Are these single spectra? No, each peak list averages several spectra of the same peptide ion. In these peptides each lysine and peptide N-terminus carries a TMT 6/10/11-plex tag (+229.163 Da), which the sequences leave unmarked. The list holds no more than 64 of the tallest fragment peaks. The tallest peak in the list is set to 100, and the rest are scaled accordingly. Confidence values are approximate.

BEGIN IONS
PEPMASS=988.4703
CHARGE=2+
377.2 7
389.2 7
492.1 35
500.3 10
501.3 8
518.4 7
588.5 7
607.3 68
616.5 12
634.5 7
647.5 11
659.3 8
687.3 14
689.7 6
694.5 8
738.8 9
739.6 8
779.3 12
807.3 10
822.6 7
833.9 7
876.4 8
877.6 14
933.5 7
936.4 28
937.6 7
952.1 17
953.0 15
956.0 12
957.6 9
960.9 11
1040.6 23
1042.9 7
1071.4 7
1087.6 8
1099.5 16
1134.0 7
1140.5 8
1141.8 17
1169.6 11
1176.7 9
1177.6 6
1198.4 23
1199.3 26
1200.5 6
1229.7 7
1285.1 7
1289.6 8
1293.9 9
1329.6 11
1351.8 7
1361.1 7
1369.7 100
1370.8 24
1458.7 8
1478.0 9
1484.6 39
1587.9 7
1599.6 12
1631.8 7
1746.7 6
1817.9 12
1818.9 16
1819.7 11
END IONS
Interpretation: FDDSLEYTEEELTR (prob. 99%)
Molecular formula: C83[13C]4H131N18[15N]O33; Share of listed intensity explained: 56%
Annotation:
* 377.2 = b1+
* 389.2 = y3+
* 492.1 = b2+
* 500.3 = y4-H2O+
* 518.4 = y4+
* 607.3 = b3+
* 647.5 = y5+
* 694.5 = b4+
* 779.3 = a5+
* 807.3 = b5+
* 877.6 = y7+
* 936.4 = b6+
* 937.6 = b6+ iso1
* 1040.6 = y8+
* 1071.4 = a7+
* 1099.5 = b7+
* 1169.6 = y9+
* 1329.6 = b9+
* 1351.8 = y11-H2O+
* 1369.7 = y11+
* 1370.8 = y11+ iso1
* 1458.7 = b10+
* 1484.6 = y12+
* 1587.9 = b11+
* 1599.6 = y13+

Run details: The sample was sourced from Zea mays. MS2 fragmentation method: CID. Fragment masses are of low resolution, good to about 0.5 m/z.